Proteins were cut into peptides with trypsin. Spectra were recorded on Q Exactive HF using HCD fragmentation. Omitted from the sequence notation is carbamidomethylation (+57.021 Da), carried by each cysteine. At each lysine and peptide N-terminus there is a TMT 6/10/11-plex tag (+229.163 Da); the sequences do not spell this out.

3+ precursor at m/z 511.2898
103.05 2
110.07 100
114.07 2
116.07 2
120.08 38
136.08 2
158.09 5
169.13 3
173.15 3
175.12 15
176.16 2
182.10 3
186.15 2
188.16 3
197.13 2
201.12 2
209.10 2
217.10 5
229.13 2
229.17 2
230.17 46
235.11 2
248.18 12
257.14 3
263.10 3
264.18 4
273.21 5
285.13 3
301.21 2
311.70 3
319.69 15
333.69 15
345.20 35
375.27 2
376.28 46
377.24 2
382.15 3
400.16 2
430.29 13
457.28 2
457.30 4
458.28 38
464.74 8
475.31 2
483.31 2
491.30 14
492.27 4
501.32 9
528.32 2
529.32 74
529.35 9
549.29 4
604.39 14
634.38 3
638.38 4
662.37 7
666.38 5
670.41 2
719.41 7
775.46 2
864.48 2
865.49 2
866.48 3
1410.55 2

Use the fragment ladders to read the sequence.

In neutral form, the 3+ precursor at m/z 511.2898 has a mass of 1530.848 Da.

y series, reading in from the C-terminus, initial value water plus a proton (19.018):
y1 376.28: +357.26 = K(+229.16)
y2 491.30: +115.02 = D
y3 604.39: +113.09 = L/I
y4 719.41: +115.02 = D
y5 866.48: +147.07 = F
Delta mass, final y ion to intact peptide (MH+): 665.37 = an unassigned stretch

b-ion ladder, read starting at the N-terminus, from a single proton (1.007):
b1 345.20: +344.19 = D with the terminal +229.16
b2 458.28: +113.08 = L/I
b3 529.32: +71.04 = A
b4 666.38: +137.06 = H

The matched peptide reads DIAHFDLDK and has a calculated mass of 1530.845 Da. The ladders do not distinguish L from I.

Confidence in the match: 99%
Fragment assignments: 110.07 [imm. H] | 120.08 [imm. F] | 209.10 [int. AH] | 230.17 [tag ion] | 235.11 [int. FD-CO] | 257.14 [int. HF-CO] | 263.10 [int. FD] | 285.13 [int. HF] | 333.69 [b4^2] | 345.20 [b1] | 376.28 [y1] | 400.16 [int. HFD] | 430.29 [a2] | 458.28 [b2] | 464.74 [b6^2] | 491.30 [y2] | 501.32 [a3] | 529.32 [b3] | 604.39 [y3] | 638.38 [a4] | 666.38 [b4] | 719.41 [y4] | 866.48 [y5]